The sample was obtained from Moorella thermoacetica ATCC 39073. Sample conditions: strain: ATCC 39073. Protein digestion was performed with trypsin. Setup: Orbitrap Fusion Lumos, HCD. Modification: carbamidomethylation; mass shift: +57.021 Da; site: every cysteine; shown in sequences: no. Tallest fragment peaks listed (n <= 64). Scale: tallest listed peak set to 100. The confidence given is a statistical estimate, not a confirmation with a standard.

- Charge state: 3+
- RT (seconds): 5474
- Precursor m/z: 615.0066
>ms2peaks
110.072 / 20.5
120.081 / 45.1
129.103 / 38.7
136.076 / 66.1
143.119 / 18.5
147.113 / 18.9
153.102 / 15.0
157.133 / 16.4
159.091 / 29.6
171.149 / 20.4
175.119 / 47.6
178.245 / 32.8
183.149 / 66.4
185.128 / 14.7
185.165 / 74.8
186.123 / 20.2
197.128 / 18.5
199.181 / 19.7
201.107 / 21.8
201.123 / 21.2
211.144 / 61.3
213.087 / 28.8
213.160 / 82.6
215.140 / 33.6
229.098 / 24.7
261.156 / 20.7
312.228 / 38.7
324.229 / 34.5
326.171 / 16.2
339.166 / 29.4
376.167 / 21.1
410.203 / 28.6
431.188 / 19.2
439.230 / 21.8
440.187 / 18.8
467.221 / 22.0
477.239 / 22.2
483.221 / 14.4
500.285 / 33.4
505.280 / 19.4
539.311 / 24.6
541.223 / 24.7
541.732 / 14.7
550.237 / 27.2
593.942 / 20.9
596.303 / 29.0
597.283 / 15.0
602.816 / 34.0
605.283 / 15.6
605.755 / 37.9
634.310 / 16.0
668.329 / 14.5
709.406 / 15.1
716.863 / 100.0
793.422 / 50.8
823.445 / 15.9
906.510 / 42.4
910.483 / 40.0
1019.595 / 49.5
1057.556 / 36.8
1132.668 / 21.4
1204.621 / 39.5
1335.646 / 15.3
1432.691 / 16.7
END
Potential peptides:
#1 IVVVPMFFSNGLHVQR [99%]
Theoretical neutral mass: 1841.9974 Da; Mass error: +0.3 ppm; Bonds covered: 11 of 15; Neutral mass: 1841.998 Da
Fragment ions: imm H = 110.072; imm F = 120.081; y_1 = 175.119; a_2 = 185.165; b_2 = 213.160; b_3 = 312.228; int. PMF = 376.167; y_4 = 539.311; y_10^2+ = 602.816; y_11^2+ = 668.329; y_6 = 709.406; y_12^2+ = 716.863; y_7 = 823.445; y_8 = 910.483; y_9 = 1057.556; y_10 = 1204.621; y_11 = 1335.646